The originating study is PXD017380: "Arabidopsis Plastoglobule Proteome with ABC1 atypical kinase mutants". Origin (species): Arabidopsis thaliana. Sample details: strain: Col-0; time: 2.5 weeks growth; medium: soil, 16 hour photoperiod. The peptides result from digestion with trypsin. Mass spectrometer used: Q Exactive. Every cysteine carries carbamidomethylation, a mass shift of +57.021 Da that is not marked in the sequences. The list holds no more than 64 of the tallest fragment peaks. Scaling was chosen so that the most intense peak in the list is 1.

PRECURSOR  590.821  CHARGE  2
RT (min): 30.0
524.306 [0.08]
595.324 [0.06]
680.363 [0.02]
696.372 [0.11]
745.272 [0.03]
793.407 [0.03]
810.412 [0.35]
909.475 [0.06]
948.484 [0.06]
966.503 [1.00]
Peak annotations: y5 (595.324) | y6 +T (696.372) | y7 +N (810.412) | y8 +V (909.475) | y9 +G (966.503) | y9-H2O (948.484)
Top hit: TIGVNTATFTR - 99%
Mods: none; Chemical formula: C51H85N15O17; Theoretical neutral mass: 1179.6248 Da; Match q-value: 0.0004; Observed mass: 1179.627 Da; Peptide ends: one end was not made by the enzyme